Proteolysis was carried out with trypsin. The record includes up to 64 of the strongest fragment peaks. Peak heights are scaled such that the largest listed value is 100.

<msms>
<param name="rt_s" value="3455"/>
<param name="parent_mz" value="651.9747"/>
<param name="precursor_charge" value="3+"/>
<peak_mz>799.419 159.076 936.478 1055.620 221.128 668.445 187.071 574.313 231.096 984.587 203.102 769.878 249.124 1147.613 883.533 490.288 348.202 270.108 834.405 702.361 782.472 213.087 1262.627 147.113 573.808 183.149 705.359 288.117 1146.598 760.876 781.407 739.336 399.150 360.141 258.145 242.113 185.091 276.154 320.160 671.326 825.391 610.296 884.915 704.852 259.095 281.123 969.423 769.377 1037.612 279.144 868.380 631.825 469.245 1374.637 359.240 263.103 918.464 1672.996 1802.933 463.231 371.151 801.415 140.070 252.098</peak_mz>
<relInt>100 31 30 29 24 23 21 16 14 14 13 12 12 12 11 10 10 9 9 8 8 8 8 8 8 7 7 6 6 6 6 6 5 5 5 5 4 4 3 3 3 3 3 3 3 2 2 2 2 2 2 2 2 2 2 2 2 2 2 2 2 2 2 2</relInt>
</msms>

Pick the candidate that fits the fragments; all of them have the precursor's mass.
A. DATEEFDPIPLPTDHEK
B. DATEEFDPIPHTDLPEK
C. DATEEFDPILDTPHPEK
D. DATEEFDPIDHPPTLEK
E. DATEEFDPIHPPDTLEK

Candidate E. In terms of matched b and y ions, the counts are 9 for A, 10 for B, 9 for C, 10 for D and 12 for E.

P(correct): 0.99
Peak assignments: 147.113 (y1 +K) | 276.154 (y2 +E) | 490.288 (y4 +TL) | 702.361 (y6 +PD) | 799.419 (y7 +P) | 936.478 (y8 +H) | 1146.598 (y10 +PI) | 573.808 (y10++) | 704.852 (y12++ +FD) | 769.377 (y13++ +E) | 187.071 (b2 +DA) | 288.117 (b3 +T) | 258.145 (y2-H2O) | 781.407 (y7-H2O) | 918.464 (y8-H2O) | 760.876 (y13-NH3++) | 825.391 (y14-NH3++) | 270.108 (b3-H2O) | 399.150 (b4-H2O) | 159.076 (a2) | 185.091 (int. DP-CO) | 203.102 (int. TE-CO) | 213.087 (int. DP) | 231.096 (int. TE) | 263.103 (int. FD) | 348.202 (int. PIH) | 360.141 (int. TEE) | 463.231 (int. DPIH)
Probably mixed in: TFATTNPLVLAR, charge 2, m/z 652.37; its peaks: 249.124 (b2) | 320.160 (b3) | 359.240 (y3) | 668.445 (y6) | 883.533 (y8) | 1055.620 (y10)